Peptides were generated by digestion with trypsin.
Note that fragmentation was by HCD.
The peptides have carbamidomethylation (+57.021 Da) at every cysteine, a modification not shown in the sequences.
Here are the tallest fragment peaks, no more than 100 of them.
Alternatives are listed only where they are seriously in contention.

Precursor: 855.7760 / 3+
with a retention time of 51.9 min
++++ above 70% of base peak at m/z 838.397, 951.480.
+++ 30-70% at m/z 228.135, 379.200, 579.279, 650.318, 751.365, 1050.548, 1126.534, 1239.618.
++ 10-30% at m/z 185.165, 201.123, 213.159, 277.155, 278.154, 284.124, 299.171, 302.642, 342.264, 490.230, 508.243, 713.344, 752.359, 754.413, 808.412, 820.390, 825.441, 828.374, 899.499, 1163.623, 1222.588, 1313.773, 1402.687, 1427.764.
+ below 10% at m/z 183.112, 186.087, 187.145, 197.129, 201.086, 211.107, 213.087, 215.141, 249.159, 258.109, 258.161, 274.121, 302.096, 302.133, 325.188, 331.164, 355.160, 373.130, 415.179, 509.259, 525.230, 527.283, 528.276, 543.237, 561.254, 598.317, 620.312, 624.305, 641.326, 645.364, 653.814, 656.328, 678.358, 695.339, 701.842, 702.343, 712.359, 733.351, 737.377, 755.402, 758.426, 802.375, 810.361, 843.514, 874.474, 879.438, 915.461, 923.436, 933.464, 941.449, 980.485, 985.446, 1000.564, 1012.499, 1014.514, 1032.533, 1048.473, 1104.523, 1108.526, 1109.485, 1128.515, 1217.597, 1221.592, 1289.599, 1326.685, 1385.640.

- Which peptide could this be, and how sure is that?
  INAPSTGLAADDLYIVLSTAAETMK, high, 99%

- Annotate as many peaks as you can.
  {"183.112": "int LS-H2O", "185.165": "int IV-CO", "186.087": "int NA", "201.086": "int AE", "201.123": "int LS", "211.107": "b2-NH3+", "213.159": "int IV", "228.135": "b2+", "249.159": "int LY-CO", "258.109": "int AAD", "277.155": "int LY", "278.154": "y2+", "284.124": "int AET-H2O", "299.171": "b3+", "302.096": "int ADD", "302.133": "int AET", "331.164": "int STAA", "379.200": "y3+", "415.179": "int ADDL", "490.230": "y4-H2O+", "508.243": "y4+", "527.283": "int PSTGLA", "579.279": "y5+", "624.305": "b7-NH3+", "641.326": "b7+", "650.318": "y6+", "733.351": "y7-H2O+", "737.377": "b8-NH3+", "751.365": "y7+", "754.413": "b8+", "808.412": "b9-NH3+", "820.390": "y8-H2O+", "825.441": "b9+", "838.397": "y8+", "933.464": "y9-H2O+", "951.480": "y9+", "1032.533": "y10-H2O+", "1050.548": "y10+", "1108.526": "b12-H2O+", "1126.534": "b12+", "1163.623": "y11+", "1217.597": "y24-H2O++", "1222.588": "b13-NH3+", "1239.618": "b13+", "1326.685": "y12+", "1402.687": "b14+"}

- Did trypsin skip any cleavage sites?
  No, none.